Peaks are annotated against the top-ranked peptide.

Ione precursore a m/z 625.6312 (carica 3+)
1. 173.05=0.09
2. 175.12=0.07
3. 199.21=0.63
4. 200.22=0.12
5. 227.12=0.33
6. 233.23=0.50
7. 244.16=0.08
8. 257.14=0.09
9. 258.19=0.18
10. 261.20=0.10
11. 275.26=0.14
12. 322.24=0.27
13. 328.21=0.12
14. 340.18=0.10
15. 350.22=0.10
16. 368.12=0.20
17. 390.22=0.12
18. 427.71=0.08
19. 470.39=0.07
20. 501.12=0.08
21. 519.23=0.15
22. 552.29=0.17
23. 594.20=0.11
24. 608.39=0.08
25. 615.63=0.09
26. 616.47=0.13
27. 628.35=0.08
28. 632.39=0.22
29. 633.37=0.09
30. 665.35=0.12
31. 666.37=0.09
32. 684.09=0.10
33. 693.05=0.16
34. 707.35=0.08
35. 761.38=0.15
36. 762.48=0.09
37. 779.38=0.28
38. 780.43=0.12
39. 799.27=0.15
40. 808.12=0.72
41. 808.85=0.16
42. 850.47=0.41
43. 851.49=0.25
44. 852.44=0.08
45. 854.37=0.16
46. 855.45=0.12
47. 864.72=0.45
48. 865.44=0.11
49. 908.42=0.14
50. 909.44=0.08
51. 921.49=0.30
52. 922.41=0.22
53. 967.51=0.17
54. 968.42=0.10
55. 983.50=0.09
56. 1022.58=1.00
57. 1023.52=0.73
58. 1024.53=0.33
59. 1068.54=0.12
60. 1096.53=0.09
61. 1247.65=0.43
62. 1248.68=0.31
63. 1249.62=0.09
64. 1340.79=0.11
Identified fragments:
y_2	275.26
y_3	390.22
y_4	519.23
y_5	632.39
y_6	761.38
y_7	908.42
y_10	1247.65
y_11^2+	693.05
y_13^2+	808.12
y_14^2+	864.72
b_2	261.20
b_5	628.35
b_7	854.37
b_7^2+	427.71
b_8	967.51
y_2-18	257.14
y_2-17	258.19
y_11-18^2+	684.09
b_6-18	707.35
b_9-18	1096.53
a_2	233.23
y_5 isotope	633.37
y_6 isotope	762.48
y_7 isotope	909.44
b_8 isotope	968.42
y_10 isotope	1248.68
Best candidate: FIDDHPELFEIEDQK - 0.99
Modifications: none
Calculated mass: 1873.8734 Da
Backbone bonds with an ion: 11 of 14
Neutral mass: 1873.872 Da
Residues whose order the peaks leave open: P6-E7, Q14-K15

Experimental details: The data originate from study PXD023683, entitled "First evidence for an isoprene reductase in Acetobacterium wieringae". Recorded for this sample: organism: enrichment culture (Acetobacterium wieringae and Comamonas sp.); material: cells; medium: H2/bicarbonate minimal medium; treatment: no isoprene; time: 10 days. The proteins underwent trypsin digestion. Fragmentation by HCD; spectra measured on Orbitrap Fusion Lumos. Fragment masses are of low resolution, good to about 0.5 m/z.